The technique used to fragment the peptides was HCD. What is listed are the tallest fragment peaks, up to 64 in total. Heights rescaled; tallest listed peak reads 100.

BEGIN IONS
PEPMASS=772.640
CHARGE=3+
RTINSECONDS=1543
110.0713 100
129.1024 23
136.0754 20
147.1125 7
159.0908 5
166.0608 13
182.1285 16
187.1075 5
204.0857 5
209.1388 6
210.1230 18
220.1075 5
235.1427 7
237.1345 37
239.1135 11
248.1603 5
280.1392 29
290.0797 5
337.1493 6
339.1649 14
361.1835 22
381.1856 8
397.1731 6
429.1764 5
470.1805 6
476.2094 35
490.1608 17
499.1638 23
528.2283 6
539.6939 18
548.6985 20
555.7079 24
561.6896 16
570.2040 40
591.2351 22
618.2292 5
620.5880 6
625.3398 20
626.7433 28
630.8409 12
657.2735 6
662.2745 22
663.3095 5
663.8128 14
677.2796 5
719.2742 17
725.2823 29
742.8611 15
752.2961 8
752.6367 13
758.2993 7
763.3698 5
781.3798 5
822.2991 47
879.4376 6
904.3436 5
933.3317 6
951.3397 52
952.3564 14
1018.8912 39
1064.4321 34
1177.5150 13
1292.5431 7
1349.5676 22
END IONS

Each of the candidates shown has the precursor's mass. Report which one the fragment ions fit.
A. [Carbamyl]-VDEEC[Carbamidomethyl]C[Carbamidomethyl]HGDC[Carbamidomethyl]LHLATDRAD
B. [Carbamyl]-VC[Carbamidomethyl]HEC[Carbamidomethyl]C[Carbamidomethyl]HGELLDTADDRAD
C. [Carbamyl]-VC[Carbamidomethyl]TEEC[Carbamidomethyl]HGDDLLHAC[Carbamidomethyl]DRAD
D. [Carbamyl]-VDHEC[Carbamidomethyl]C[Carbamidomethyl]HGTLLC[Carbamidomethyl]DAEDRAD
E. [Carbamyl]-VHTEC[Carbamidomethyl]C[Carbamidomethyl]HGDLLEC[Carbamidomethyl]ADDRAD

Option: E; peptide: [Carbamyl]-VHTEC[Carbamidomethyl]C[Carbamidomethyl]HGDLLEC[Carbamidomethyl]ADDRAD. Matched b and y ion counts: 3 for A, 4 for B, 2 for C, 7 for D and 15 for E.

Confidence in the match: secure
Peak assignments:
  110.0713 Imm-H
  951.3397 y(8)
  822.2991 y(7)
  570.2040 b(9)++
  1018.8912 y(17)++
  476.2094 y(4)
  1064.4321 y(9)
  725.2823 y(18)+++
  280.1392 b(2)
  626.7433 b(10)++
  662.2745 y(6)
  591.2351 y(5)
  1349.5676 y(12)
  361.1835 y(3)
  1177.5150 y(10)
  239.1135 internal HT
  381.1856 b(3)
  1292.5431 y(11)
  933.3317 y(8)-H2O
  290.0797 internal EC[Carbamidomethyl]